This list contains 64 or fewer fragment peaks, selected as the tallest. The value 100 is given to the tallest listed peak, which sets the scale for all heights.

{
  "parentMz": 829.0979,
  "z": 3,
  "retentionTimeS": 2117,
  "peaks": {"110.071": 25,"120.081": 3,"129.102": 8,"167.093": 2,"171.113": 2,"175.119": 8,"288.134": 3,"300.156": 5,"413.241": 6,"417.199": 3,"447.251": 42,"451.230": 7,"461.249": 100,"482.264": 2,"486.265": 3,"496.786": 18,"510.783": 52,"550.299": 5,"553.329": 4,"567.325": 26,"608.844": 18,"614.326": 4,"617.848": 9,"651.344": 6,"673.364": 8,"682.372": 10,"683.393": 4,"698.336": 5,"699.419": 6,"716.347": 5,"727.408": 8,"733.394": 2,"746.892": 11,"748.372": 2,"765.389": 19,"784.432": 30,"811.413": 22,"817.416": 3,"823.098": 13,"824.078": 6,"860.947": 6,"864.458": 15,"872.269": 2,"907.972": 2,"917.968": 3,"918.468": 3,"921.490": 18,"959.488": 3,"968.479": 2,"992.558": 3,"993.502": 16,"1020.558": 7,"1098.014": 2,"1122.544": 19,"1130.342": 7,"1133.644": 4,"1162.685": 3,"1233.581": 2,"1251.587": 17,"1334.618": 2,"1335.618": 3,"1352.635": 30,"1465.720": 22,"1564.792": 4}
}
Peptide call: SRLEQLGHVLTEEEVNTVFER - confident, 99%
Mods: none
Chemical formula: C107H173N31O37
Monoisotopic mass: 2484.2609 Da
Intensity explained: 80%
Protein match: 2-isopropylmalate synthase (leuA, B2ULC1)
Location: 341-361
Observed mass: 2484.272 Da
Order taken from the database: S1-E4, F19-E20
Identified fragments: 175.119 y1 | 451.230 y3 | 550.299 y4 | 651.344 y5 | 765.389 y6 | 864.458 y7 | 993.502 y8 | 1122.544 y9 | 1251.587 y10 | 1352.635 y11 | 1465.720 y12 | 1564.792 y13 | 486.265 b4 | 614.326 b5 | 727.408 b6 | 784.432 b7 | 921.490 b8 | 461.249 b8^2 | 1020.558 b9 | 510.783 b9^2 | 1133.644 b10 | 567.325 b10^2 | 617.848 b11^2 | 682.372 b12^2 | 746.892 b13^2 | 811.413 b14^2 | 860.947 b15^2 | 917.968 b16^2 | 1233.581 y10-18 | 1334.618 y11-18 | 1335.618 y11-17 | 608.844 b11-18^2 | 673.364 b12-18^2 | 959.488 b17-18^2 | 699.419 a6 | 992.558 a9 | 823.098 precursor-18^3 | 171.113 internal LG | 110.071 imm. H | 120.081 imm. F | 918.468 b16^2+i

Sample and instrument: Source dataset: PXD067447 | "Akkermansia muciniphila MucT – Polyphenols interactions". Sampled organism(s): Akkermansia muciniphila ATCC BAA-835. The sample: strain: MucT (ATCC BAA-835); material: cells; medium: basal medium; treatment: vehicle control; time: 21 h. Protease: trypsin. Recorded with HCD fragmentation (instrument: Orbitrap Exploris 480).